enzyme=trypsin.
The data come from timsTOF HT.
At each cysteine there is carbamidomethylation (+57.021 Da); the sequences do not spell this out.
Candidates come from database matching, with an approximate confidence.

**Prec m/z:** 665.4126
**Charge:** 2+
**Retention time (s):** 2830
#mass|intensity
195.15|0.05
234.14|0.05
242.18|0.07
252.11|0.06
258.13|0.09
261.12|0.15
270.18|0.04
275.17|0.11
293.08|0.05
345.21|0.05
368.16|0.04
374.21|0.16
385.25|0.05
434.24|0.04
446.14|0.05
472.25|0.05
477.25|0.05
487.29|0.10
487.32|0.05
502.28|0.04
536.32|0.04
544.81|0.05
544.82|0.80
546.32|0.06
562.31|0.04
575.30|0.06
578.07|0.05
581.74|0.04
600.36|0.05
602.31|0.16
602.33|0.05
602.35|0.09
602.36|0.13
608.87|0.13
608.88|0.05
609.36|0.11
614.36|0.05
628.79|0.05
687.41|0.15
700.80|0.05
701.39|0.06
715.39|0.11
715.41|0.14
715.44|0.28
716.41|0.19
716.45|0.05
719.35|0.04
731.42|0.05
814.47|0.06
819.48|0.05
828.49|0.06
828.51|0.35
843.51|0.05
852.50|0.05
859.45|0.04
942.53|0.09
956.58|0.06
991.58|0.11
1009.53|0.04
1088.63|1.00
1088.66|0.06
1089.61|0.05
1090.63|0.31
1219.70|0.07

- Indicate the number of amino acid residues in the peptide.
  11 residues long.

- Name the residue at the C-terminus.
  That is lysine (K).

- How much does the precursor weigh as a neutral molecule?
  1328.811 Da, which is the difference m/z − 1.00728 multiplied by 2.

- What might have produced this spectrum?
  LKPYLIDLVQK
Confidence in the match: 99%

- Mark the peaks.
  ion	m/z
y2	275.17
y4	487.32
y5	602.35
y6	715.44
y7	828.51
y8	991.58
y9	1088.63
y9²⁺	544.82
y10²⁺	608.87
b2	242.18
b7	843.51
b8	956.58
y8-H2O²⁺	487.29
y10-NH3²⁺	600.36
PYL internal	374.21
PYLID internal	602.31